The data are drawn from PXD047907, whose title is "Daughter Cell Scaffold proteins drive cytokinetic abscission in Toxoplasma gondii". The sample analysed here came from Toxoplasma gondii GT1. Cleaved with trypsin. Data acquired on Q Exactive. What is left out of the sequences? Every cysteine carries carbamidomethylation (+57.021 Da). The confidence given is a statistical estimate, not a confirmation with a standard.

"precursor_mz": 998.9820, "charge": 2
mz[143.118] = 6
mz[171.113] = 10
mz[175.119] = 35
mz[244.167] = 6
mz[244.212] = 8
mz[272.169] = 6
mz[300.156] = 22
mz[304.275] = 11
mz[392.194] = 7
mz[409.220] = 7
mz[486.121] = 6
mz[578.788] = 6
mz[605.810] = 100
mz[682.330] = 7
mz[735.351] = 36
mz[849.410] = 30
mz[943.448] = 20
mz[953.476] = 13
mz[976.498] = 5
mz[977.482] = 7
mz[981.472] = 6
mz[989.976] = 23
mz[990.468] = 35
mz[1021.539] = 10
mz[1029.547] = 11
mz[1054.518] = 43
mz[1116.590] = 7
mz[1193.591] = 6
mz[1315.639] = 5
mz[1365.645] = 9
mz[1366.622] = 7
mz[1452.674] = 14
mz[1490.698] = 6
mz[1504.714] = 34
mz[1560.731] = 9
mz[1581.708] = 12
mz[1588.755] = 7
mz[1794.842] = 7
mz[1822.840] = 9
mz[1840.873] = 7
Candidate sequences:
#1 VAEVESGDRPFQCIYAR	0.99
Elemental formula: C86H133N25O28S | Theoretical neutral mass: 1995.9473 Da | Precursor error: +1.1 ppm | Backbone bonds with an ion: 8 of 16 | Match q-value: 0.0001 | Protein: Cyclic phosphodiesterase-like protein (TGGT1_249780, S7V0M9) | Residues: 119-135 | Protein's organism: Toxoplasma gondii | Observed mass: 1995.949 Da
Assignments: a2+ 143.118, b2+ 171.113, y1+ 175.119, b3+ 300.156, y3-NH3+ 392.194, y3+ 409.220, y9++ 605.810, y5+ 682.330, y12++ 735.351, y14++ 849.410, b9+ 943.448, prec-H2O++ 989.976, prec-NH3++ 990.468, y8+ 1054.518, y9-NH3+ 1193.591, b12+ 1315.639, y11-NH3+ 1365.645, y12-NH3+ 1452.674, y13-NH3+ 1581.708, b14+ 1588.755, a16+ 1794.842, b16+ 1822.840